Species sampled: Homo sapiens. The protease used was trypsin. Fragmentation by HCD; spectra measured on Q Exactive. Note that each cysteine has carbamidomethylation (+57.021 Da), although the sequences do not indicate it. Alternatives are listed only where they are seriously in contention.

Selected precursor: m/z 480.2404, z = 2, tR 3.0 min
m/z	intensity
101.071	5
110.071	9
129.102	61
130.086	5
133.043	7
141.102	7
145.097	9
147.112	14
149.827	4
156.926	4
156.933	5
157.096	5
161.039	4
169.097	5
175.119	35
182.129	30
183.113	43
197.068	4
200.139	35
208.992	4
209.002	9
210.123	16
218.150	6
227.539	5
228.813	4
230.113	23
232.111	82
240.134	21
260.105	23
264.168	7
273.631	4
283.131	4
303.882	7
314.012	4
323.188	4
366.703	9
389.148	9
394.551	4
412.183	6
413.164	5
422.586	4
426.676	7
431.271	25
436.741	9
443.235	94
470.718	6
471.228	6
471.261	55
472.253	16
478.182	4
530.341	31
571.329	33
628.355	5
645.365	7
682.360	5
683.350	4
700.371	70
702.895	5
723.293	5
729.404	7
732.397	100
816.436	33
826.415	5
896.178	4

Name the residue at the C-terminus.
R (arginine).

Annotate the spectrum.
{"y_1+ +R": 175.119, "y_4+ +PGN": 443.235, "y_5+ +K": 571.329, "y_6+ +E": 700.371, "b_2+ +CV": 260.105, "b_3+ +E": 389.148, "y_6-H2O+": 682.360, "y_6-NH3+": 683.350, "a_1+": 133.043, "a_2+": 232.111, "p-H2O++": 471.228}

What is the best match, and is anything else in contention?
CVEKPGNR (probable)

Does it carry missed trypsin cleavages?
The peptide contains none.

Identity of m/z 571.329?
Ion y_5+ is the peak at m/z 571.329: the last 5 residues (KPGNR), charge 1+.